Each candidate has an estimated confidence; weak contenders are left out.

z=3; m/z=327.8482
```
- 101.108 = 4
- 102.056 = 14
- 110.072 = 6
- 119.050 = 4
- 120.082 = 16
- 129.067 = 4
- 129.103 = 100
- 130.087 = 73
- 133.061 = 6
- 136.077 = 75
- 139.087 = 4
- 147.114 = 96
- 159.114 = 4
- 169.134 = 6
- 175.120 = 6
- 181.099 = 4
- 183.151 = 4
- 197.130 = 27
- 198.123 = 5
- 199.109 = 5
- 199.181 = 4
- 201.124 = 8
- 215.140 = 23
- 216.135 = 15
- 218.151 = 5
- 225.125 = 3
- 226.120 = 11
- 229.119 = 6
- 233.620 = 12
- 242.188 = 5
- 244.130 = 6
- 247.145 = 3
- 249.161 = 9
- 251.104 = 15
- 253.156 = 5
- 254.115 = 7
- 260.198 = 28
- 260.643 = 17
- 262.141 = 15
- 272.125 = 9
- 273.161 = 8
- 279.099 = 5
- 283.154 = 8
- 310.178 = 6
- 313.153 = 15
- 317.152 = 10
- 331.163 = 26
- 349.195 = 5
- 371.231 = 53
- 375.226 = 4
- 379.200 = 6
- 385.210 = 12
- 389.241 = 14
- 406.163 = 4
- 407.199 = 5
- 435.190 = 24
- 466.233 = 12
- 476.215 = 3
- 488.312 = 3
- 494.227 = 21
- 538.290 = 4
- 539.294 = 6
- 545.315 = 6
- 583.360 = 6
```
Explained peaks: 147.11 y1 +K, 260.20 y2 +L, 389.24 y3 +E, 488.31 y4 +V, 216.14 b2 +SK, 331.16 b3 +D, 494.23 b4 +Y, 129.10 y1-H2O, 130.09 y1-NH3, 242.19 y2-H2O, 371.23 y3-H2O, 198.12 b2-H2O, 199.11 b2-NH3, 313.15 b3-H2O, 476.22 b4-H2O, 466.23 a4, 201.12 int VE-CO, 229.12 int VE, 244.13 int KD, 251.10 int DY-CO, 279.10 int DY, 101.11 immonium K, 102.06 immonium E, 136.08 immonium Y
Peptide: SKDYVELK (prob. 99%)
Molecular formula: C44H72N10O15 | Calculated monoisotopic mass: 980.5179 Da | Share of listed intensity explained: 65% | Bond coverage: 6 of 7 | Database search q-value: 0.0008 | Source protein: Prohibitin (PHB2, Q5AND0) | Precursor neutral mass: 980.523 Da | Residues whose order the peaks leave open: S1-K2

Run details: Species sampled: Candida albicans. The sample: material: isolated mitochondria; extract: FASP trypsin digest. The digest was prepared with trypsin. Acquisition details: instrument LTQ Orbitrap Elite, fragmentation HCD.